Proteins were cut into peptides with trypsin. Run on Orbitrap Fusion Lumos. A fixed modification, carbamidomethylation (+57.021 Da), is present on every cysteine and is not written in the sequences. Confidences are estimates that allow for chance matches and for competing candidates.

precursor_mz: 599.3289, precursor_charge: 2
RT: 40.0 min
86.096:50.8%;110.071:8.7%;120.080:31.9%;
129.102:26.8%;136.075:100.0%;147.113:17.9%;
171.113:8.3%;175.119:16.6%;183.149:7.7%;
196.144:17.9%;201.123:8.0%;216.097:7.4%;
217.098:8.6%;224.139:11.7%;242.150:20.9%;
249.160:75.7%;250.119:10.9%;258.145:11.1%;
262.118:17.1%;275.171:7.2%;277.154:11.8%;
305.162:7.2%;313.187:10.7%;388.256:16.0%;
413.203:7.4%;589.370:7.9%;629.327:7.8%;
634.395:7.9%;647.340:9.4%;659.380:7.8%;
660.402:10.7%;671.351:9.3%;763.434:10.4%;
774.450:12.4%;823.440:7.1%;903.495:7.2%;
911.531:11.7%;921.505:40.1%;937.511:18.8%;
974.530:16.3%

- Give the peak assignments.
  136.075 Y immonium
249.160 a_2
86.096 L/I immonium
921.505 y_8
120.080 F immonium
129.102 y_1-H2O
242.150 internal-LQ
147.113 y_1
388.256 y_3
277.154 b_2
258.145 y_2-NH3
763.434 y_6
171.113 internal-LG
634.395 y_5
275.171 y_2
903.495 y_8-H2O

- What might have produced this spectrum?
  - YLGTEFVLQK	0.99

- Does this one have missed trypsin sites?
  No, none.

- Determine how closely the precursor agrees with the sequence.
  The error is -0.7 ppm relative to the theoretical m/z of 599.3293.

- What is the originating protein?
  LPS export ABC transporter ATP-binding protein (lptB, A0A2G9IGD7), residues 248 to 257; it is shared, with other genes numbering 1.

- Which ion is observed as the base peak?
  The peak at m/z 136.075 is Y immonium: the immonium ion of tyrosine.